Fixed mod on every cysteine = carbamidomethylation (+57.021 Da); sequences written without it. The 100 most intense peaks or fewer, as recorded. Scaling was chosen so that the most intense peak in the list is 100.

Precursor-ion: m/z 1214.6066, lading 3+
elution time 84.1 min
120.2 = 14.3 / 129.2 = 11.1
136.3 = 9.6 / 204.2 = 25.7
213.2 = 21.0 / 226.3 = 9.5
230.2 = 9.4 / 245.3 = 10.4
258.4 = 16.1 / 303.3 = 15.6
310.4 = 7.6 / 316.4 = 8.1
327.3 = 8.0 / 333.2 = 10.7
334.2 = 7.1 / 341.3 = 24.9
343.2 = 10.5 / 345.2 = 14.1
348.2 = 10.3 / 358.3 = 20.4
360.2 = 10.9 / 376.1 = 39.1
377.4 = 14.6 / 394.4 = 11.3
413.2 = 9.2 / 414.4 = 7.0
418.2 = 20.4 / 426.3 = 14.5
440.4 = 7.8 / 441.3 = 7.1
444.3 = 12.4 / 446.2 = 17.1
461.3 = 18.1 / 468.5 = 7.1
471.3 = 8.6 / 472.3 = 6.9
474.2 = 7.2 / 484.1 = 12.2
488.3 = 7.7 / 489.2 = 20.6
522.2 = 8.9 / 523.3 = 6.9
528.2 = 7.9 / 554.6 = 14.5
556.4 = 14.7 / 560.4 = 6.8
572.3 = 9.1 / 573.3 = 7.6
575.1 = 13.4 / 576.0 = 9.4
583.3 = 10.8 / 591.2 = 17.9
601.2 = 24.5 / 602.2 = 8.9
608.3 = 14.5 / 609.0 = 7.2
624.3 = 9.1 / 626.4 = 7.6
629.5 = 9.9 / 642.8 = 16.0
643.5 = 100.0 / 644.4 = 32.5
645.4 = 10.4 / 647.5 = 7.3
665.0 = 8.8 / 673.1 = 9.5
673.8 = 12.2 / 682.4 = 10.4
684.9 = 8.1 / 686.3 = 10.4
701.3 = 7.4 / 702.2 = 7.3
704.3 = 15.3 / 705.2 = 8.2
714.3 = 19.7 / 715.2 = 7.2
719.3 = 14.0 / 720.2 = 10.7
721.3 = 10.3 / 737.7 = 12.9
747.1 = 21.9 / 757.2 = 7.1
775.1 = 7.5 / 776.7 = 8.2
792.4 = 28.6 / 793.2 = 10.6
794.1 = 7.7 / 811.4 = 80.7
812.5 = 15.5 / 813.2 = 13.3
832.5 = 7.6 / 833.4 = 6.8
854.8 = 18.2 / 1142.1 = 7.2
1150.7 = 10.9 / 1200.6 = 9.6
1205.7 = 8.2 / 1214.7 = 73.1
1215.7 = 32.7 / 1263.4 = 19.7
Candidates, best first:
1) KLGDNTYPFLLTFPDYLPCSVM[Oxidation]LQ[Deamidated]PAPQDVGK | 0.55
2) KLGDNTYPFLLTFPDYLPCSVM[Oxidation]LQPAPQDVGK selected as M+1 | 0.10
3) KLGDN[Deamidated]TYPFLLTFPDYLPCSVM[Oxidation]LQPAPQDVGK | 0.05
What each peak is (best match): 204.2 -> y2; 303.3 -> y3; 418.2 -> y4; 643.5 -> y6; 714.3 -> y7; 811.4 -> y8; 1200.6 -> y11; 629.5 -> b6; 792.4 -> b7; 682.4 -> b12^2+; 129.2 -> y1-H2O; 626.4 -> y6-NH3; 120.2 -> F immonium; 136.3 -> Y immonium; 644.4 -> y6 13C; 715.2 -> y7 13C; 793.2 -> b7 13C; 812.5 -> y8 13C

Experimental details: Derived from Mus musculus. Proteolysis: trypsin. Instrument and fragmentation method: Orbitrap Fusion Lumos, HCD. Expect fragment mass errors of up to 0.5 m/z.